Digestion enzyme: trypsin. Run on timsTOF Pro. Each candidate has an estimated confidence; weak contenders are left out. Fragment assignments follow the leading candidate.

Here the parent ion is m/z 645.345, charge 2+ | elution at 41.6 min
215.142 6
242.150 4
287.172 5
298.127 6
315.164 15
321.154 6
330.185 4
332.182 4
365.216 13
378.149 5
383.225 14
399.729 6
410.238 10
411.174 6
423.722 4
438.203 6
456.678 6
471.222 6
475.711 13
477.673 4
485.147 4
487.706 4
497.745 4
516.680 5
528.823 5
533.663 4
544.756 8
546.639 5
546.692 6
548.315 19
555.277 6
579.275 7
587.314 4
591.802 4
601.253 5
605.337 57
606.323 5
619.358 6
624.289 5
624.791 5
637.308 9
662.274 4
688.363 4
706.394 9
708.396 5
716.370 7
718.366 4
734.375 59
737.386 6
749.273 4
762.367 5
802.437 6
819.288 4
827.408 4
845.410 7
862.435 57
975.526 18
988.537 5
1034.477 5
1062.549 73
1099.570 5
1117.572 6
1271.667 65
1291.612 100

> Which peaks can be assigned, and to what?
548.315 y4, 605.337 y5, 734.375 y6, 862.435 y7, 975.526 y8, 1062.549 y9, 315.164 b3, 321.154 y2-17, 716.370 y6-18, 845.410 y7-17, 410.238 b4-18, 287.172 a3, 242.150 int(IQ)

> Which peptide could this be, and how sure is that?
{"QVSIQEGPLYR": "secure, 99%"}